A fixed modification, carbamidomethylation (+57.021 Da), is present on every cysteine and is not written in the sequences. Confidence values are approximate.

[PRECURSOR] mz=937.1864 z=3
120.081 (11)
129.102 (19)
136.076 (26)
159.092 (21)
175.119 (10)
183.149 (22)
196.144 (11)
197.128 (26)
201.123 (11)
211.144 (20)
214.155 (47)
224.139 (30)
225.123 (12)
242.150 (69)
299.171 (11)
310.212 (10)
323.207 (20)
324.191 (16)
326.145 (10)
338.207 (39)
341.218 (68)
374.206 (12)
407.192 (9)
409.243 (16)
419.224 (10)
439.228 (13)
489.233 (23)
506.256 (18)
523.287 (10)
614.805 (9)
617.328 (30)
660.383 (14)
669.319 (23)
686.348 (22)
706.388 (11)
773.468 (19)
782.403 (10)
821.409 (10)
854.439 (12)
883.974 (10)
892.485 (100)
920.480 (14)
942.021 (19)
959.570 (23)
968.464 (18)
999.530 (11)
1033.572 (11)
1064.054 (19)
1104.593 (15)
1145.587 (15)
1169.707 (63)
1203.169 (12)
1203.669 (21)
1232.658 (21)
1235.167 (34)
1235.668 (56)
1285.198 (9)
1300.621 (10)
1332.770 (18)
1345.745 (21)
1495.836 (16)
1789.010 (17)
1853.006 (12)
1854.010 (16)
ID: QLLPVYDKPM[Oxidation]IYYPLSVLMLAGIR - 90%
Modifications: oxidation on M10 | Monoisotopic mass: 2808.5322 Da | Intensity explained: 34% | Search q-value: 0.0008 | Order taken from the database: Q1-L2, L3-K8, P9-I11, P14-L15, S16-V17, M19-I23
Labelled peaks:
120.081 (11) ?
129.102 (19) ?
136.076 (26) Imm-Y
159.092 (21) ?
175.119 (10) y1
183.149 (22) ?
196.144 (11) ?
197.128 (26) ?
201.123 (11) ?
211.144 (20) ?
214.155 (47) a2
224.139 (30) b2-H2O
225.123 (12) b2-NH3
242.150 (69) b2
299.171 (11) ?
310.212 (10) int(LPV)
323.207 (20) ?
324.191 (16) ?
326.145 (10) ?
338.207 (39) b3-NH3
341.218 (68) ?
374.206 (12) int(YPL)
407.192 (9) int(YDK)
409.243 (16) ?
419.224 (10) ?
439.228 (13) ?
489.233 (23) ?
506.256 (18) ?
523.287 (10) ?
614.805 (9) ?
617.328 (30) ?
660.383 (14) y6
669.319 (23) ?
686.348 (22) ?
706.388 (11) ?
773.468 (19) y7
782.403 (10) ?
821.409 (10) ?
854.439 (12) ?
883.974 (10) ?
892.485 (100) ?
920.480 (14) ?
942.021 (19) ?
959.570 (23) y9
968.464 (18) ?
999.530 (11) ?
1033.572 (11) ?
1064.054 (19) ?
1104.593 (15) ?
1145.587 (15) ?
1169.707 (63) y11
1203.169 (12) ?
1203.669 (21) ?
1232.658 (21) ?
1235.167 (34) ?
1235.668 (56) ?
1285.198 (9) ?
1300.621 (10) ?
1332.770 (18) y12
1345.745 (21) ?
1495.836 (16) y13
1789.010 (17) y16-CH4SO
1853.006 (12) y16
1854.010 (16) y16 iso1

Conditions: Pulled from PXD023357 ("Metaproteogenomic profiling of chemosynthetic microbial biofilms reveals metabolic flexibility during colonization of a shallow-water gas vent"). Sample details: organism: microbial mat metagenome (Epsilon- and Gammaproteobacteria); material: filamentous microbial biofilm; setting: shallow-water marine gas vent, about 3 m depth; extract: total protein, Laemmli buffer and urea, in-gel trypsin digest; method: label-free nanoLC-MS/MS, C18, Q Exactive HF, data-dependent acquisition. Digestion: trypsin.